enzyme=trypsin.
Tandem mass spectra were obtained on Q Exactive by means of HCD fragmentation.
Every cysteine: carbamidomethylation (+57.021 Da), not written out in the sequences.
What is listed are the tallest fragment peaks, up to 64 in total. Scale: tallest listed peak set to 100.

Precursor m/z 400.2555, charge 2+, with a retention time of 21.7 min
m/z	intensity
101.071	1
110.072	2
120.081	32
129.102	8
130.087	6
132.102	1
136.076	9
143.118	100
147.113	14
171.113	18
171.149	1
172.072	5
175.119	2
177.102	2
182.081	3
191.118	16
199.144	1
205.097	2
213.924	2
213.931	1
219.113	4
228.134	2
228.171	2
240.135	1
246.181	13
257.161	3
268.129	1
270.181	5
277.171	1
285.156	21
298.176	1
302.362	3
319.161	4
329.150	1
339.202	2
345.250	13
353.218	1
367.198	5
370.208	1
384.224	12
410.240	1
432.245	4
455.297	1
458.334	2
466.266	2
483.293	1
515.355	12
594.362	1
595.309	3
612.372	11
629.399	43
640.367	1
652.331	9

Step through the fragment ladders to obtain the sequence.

In neutral form, the 2+ precursor at m/z 400.2555 has a mass of 798.496 Da.

y ladder as read from the C-terminus, with water plus a proton (19.018) as the base:
y1 147.113: +128.095 = K
y2 246.181: +99.068 = V
y3 345.250: +99.069 = V
y4 458.334: +113.084 = L/I
y5 515.355: +57.021 = G
y6 629.399: +114.044 = N
Final y -> MH+: 170.10 = a gap consistent with A + V, or G + L/I

b series, read from the N-terminus, beginning at a proton (1.007):
b2 171.113: +170.106 = a gap consistent with A + V, or G + L/I
b3 285.156: +114.043 = N

Sequence with mass gaps: (170.106 Da)NGLVVK. Each L may be isoleucine.

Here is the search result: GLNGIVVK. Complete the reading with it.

170.106 = GL (calculated 170.106)
The whole peptide comes to 798.496 Da, against 798.496 measured.

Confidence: 99%
Ions assigned: 147.113 is y1, 246.181 is y2, 345.250 is y3, 458.334 is y4, 515.355 is y5, 629.399 is y6, 171.113 is b2, 285.156 is b3, 129.102 is y1-H2O, 130.087 is y1-NH3, 228.171 is y2-H2O, 612.372 is y6-NH3, 268.129 is b3-NH3, 143.118 is a2, 257.161 is a3, 171.149 is int. VV-CO, 172.072 is int. NG, 199.144 is int. VV, 228.134 is int. LN, 270.181 is int. GIV, 384.224 is int. NGIV